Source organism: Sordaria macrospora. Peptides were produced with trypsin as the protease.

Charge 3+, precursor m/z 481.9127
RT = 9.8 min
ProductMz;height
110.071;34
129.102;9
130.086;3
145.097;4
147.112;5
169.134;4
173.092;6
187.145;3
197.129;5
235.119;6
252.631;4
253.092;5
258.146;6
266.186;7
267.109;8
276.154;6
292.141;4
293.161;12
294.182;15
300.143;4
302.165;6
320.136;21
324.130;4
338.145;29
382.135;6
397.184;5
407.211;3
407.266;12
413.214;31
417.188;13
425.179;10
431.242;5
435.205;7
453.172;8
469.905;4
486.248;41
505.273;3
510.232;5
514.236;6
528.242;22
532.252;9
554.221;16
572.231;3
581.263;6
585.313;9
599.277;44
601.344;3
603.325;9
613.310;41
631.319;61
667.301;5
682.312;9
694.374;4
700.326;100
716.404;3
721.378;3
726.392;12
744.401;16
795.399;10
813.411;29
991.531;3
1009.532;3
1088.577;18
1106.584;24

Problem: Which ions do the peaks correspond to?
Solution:
147.112 y1
276.154 y2
413.214 y3
528.242 y4
599.277 y5
300.143 y5²⁺
700.326 y6
813.411 y7
407.211 y7²⁺
1009.532 y9
505.273 y9²⁺
1106.584 y10
338.145 b3
532.252 b5
631.319 b6
744.401 b7
129.102 y1-H2O
130.086 y1-NH3
258.146 y2-H2O
510.232 y4-H2O
581.263 y5-H2O
682.312 y6-H2O
795.399 y7-H2O
1088.577 y10-H2O
320.136 b3-H2O
417.188 b4-H2O
514.236 b5-H2O
613.310 b6-H2O
726.392 b7-H2O
173.092 a2
603.325 a6
716.404 a7
169.134 PV-CO internal
197.129 PV internal
235.119 HP internal
253.092 DH internal
267.109 HE internal
294.182 PPV internal
324.130 ADH internal
382.135 DHE internal
407.266 PPVL internal
425.179 TADH internal
431.242 HPPV internal
453.172 ADHE internal
110.071 immonium H

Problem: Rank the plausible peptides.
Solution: EAHPPVLTADHEK (0.99)

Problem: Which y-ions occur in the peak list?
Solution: y1, y2, y3, y4, y5, y6, y7, y9 and y10.

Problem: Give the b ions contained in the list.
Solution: b3, b5, b6 and b7.

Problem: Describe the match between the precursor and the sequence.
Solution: Taking 481.9124 as the calculated m/z, the error equals +0.6 ppm.